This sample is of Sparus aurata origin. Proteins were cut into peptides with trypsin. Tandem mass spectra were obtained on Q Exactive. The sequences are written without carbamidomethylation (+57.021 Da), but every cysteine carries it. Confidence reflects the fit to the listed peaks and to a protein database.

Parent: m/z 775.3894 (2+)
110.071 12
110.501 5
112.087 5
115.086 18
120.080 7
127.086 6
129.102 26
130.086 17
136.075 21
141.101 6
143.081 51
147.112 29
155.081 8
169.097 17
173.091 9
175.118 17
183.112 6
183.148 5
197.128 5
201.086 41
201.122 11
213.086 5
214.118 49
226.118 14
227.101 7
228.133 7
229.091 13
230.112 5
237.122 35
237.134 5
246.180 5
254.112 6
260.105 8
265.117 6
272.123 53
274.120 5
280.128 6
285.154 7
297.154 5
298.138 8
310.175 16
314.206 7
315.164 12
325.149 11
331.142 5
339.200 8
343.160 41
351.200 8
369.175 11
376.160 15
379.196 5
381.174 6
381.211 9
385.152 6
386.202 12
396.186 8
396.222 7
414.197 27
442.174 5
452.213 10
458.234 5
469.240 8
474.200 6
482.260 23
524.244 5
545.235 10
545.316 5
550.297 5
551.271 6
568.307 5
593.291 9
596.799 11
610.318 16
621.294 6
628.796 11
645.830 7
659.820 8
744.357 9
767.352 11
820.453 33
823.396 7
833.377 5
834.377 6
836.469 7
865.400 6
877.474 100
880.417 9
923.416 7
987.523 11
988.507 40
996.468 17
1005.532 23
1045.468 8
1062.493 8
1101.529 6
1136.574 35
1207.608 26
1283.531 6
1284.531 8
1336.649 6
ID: AAAEAMQGPIQTAYK
Assignment confidence: 99%
Not ruled out: none found
Mods: none; Calculated mass: 1548.7606 Da; Mass error: +2.3 ppm; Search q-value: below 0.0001; Organism: Sparus aurata; Residues whose order the peaks leave open: P9-I10
Peaks accounted for:
877.474  y8
272.123  int AAE
143.081  b2
214.118  b3
201.086  int AE
343.160  b4
988.507  y9-NH3
1136.574  y10
820.453  y7
147.112  y1
414.197  b5
129.102  y1-H2O
1207.608  y11
482.260  y4
1005.532  y9
136.075  Imm-Y
115.086  a2
130.086  y1-NH3
610.318  y5
310.175  y2
315.164  a4
386.202  a5
325.149  b4-H2O
987.523  y9-H2O
545.235  b6
173.091  int TA
381.211  y3
593.291  y5-NH3
339.200  int PIQ
659.820  y12-H2O++
155.081  int GP
260.105  int MQ
396.186  b5-H2O
396.222  int QGPI
923.416  b10-NH3
1336.649  y12
127.086  int GP-CO
254.112  int AAE-H2O
331.142  int AMQ
230.112  int QT